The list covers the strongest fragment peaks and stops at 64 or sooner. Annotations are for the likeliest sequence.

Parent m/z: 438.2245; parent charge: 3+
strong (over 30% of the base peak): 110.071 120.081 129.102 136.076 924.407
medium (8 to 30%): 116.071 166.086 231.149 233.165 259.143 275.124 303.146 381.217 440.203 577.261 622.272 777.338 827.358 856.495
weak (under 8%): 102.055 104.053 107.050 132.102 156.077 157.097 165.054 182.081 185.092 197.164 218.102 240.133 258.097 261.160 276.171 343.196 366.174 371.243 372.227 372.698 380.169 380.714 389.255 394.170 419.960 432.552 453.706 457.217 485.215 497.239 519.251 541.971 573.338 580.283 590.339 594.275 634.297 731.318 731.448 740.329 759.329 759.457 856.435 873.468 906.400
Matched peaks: 166.086 = y1+ +F; 303.146 = y2+ +H; 440.203 = y3+ +H; 577.261 = y4+ +H; 740.329 = y5+ +Y; 827.358 = y6+ +S; 924.407 = y7+ +P; 519.251 = y8++ +I; 276.171 = b2+ +KF; 389.255 = b3+ +I; 573.338 = b5+ +PS; 873.468 = b7+ +YH; 906.400 = y7-H2O+; 453.706 = y7-H2O++; 259.143 = b2-NH3+; 371.243 = b3-H2O+; 372.227 = b3-NH3+; 856.435 = b7-NH3+; 432.552 = precursor-NH3+++; 157.097 = int PS-CO; 185.092 = int PS; 233.165 = int FI-CO; 261.160 = int FI; 275.124 = int HH; 485.215 = int PSYH; 622.272 = int PSYHH; 759.329 = int PSYHHH; 110.071 = imm H; 120.081 = imm F; 136.076 = imm Y
Plausible peptides:
1) KFIPSYHHHF | 0.99
Mods: none
Formula: C65H85N17O13
Calculated monoisotopic mass: 1311.6513 Da
Error: +0.3 ppm
Share of listed intensity explained: 71%
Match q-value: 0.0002
From protein: Meiosis regulator and mRNA stability factor 1 (MARF1, Q9Y4F3)
Position in protein: 1283-1292
Order not fixed by the main ion series: K1-F2

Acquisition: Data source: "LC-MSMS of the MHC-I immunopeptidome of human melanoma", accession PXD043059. The sample was prepared from Homo sapiens. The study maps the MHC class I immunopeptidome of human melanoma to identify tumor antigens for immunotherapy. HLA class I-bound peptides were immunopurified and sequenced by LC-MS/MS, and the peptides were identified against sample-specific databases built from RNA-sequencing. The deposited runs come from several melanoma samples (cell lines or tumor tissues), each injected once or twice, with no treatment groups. Experimental condition: extract: MHC class I immunoprecipitated peptides. Keep in mind that nobody digested this sample with a protease before measuring it. The spectra were recorded on orbitrap.